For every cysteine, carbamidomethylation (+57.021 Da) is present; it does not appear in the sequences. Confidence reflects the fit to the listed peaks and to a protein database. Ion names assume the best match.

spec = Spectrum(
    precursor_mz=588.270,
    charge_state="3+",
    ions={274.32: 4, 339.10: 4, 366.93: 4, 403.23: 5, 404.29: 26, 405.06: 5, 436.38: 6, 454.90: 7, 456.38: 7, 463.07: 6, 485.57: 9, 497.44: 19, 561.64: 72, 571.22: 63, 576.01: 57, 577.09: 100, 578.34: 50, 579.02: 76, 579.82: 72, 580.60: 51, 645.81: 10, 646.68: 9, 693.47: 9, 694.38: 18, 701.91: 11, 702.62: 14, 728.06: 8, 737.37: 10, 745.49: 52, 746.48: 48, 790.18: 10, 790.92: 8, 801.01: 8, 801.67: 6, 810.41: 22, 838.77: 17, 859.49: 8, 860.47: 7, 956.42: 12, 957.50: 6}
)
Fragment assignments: {"436.38": "y3 +K(+8)DR(+10)", "694.38": "y5 +EE", "404.29": "y6^2 +I", "701.91": "y11^2", "745.49": "y12^2 +S", "497.44": "y12^3", "838.77": "y14^2 +GE", "274.32": "b3 +SGE", "576.01": "b6 +SNT", "956.42": "b9 +HQD", "790.18": "b14^2", "801.01": "y13-H2O^2", "957.50": "b9 iso1"}
Likeliest peptide: SGESNTHQDIEEK(+8)DR(+10), probability 0.99
Calculated mass: 1761.7885 Da | Bonds covered: 8 of 14 | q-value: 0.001 | Protein match: ATP-dependent clpX-like chaperone, mitochondrial (CLPX, O76031) | Taxon: Homo sapiens | Precursor neutral mass: 1761.788 Da | Residues the ladder does not order: G2-E3, N5-T6, H7-D9, K13-D14

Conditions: This sample is of Homo sapiens origin. Experimental condition: strain: HEK293 Flp-In T-REx; material: GFP-Trap immunoprecipitate from whole-cell extract; treatment: doxycycline induction of GFP-tagged bait; time: 3 h induction; extract: SDS-PAGE gel slices, in-gel trypsin digest; mixed silac conditions: parental control cells (light), GFP-NHP2 (medium), GFP-GAR1 (heavy). The sample was digested using trypsin. Spectrometer: LTQ Orbitrap Elite. Fragment tolerance: 0.5 m/z.